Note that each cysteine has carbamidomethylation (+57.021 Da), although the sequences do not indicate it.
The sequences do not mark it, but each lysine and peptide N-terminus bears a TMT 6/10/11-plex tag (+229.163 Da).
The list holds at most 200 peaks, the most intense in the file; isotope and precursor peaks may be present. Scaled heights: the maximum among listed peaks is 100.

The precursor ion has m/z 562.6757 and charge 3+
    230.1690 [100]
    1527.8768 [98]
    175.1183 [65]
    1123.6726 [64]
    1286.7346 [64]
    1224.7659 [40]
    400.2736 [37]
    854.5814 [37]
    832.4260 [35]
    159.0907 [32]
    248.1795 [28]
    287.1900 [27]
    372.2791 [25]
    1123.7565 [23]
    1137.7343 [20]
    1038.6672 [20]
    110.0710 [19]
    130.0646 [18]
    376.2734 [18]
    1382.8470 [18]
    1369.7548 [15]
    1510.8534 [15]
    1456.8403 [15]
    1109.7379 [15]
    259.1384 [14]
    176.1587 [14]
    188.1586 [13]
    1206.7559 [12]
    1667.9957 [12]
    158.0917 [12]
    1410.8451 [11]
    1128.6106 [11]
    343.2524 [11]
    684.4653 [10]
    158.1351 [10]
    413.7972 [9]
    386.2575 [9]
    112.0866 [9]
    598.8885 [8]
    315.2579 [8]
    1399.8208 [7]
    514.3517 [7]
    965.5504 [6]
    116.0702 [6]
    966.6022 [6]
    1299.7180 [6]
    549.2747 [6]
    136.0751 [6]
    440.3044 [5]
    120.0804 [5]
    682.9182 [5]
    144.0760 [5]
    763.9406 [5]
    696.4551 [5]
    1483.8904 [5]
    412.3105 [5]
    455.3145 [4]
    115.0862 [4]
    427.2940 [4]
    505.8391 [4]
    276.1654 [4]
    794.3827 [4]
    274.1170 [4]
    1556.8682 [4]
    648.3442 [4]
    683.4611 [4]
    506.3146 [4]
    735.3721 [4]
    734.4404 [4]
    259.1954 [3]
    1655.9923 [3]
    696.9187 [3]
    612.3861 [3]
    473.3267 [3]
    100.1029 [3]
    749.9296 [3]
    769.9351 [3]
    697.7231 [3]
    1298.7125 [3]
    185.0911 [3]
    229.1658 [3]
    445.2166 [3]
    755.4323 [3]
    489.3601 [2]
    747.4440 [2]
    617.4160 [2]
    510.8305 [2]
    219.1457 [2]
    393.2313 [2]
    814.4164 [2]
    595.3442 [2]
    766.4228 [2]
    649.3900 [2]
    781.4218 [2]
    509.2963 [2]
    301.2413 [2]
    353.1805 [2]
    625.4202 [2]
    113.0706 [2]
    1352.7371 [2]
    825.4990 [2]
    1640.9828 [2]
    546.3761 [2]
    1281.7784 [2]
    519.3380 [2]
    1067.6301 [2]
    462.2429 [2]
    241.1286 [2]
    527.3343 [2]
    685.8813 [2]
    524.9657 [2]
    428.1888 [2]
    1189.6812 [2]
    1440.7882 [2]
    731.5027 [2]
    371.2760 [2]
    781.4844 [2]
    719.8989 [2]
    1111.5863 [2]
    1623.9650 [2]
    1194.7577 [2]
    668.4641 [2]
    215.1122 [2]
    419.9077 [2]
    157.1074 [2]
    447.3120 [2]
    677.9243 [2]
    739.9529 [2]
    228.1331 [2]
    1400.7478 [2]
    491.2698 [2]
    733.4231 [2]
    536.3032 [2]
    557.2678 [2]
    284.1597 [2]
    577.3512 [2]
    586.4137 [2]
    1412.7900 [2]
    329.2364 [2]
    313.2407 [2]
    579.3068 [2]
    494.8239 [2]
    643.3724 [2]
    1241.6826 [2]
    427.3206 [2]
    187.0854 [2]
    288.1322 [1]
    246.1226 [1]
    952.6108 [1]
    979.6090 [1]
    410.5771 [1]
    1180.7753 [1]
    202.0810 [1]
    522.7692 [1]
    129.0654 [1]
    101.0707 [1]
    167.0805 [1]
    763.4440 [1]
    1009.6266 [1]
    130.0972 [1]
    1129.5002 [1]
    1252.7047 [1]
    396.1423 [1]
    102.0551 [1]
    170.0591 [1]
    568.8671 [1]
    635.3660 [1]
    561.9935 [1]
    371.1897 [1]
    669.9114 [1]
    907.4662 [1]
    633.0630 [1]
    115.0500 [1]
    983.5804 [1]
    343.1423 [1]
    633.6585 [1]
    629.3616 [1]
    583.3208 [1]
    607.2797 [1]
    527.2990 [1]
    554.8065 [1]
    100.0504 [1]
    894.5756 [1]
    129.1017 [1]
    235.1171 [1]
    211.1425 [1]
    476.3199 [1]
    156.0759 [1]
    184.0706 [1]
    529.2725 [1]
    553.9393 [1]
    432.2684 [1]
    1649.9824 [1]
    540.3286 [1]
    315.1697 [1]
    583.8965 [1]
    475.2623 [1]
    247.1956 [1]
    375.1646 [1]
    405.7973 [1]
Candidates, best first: {"GLPKPSVSWTR": "almost certain"}
Monoisotopic mass: 1685.0030 Da | Precursor mass error: +1.3 ppm | Species: Nematostella vectensis | Precursor neutral mass: 1685.005 Da
Annotated peaks:
112.0866 → imm R-NH3
157.1074 → y1-H2O
158.0917 → y1-NH3
159.0907 → imm W
167.0805 → int PS-H2O
175.1183 → y1
185.0911 → int PS
211.1425 → int LP
230.1690 → tag ion
246.1226 → int SW-CO
259.1384 → y2-NH3
259.1954 → a1
274.1170 → int SW
276.1654 → y2
284.1597 → int PSV
287.1900 → b1
288.1322 → int WT
371.1897 → int PSVS
372.2791 → a2
375.1646 → int SWT
400.2736 → b2
427.3206 → int PK-CO
445.2166 → y3-NH3
455.3145 → int PK
462.2429 → y3
476.3199 → b5++
510.8305 → b6-H2O++
549.2747 → y4
557.2678 → int PSVSW
595.3442 → y8++
648.3442 → y5
696.9187 → b9-H2O++
735.3721 → y6
747.4440 → b10-H2O++
814.4164 → y7-H2O
825.4990 → int PKPSVS
832.4260 → y7
854.5814 → b4
1038.6672 → b6
1109.7379 → a7
1137.7343 → b7
1189.6812 → y8
1206.7559 → b8-H2O
1224.7659 → b8
1286.7346 → y9
1382.8470 → a9
1399.8208 → y10
1410.8451 → b9

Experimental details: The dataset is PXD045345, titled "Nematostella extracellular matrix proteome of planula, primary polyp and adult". The specimen is from Nematostella vectensis. Conditions of this sample: material: decellularized mesoglea (extracellular matrix). The proteins underwent trypsin digestion. Instrument for these spectra: Q Exactive.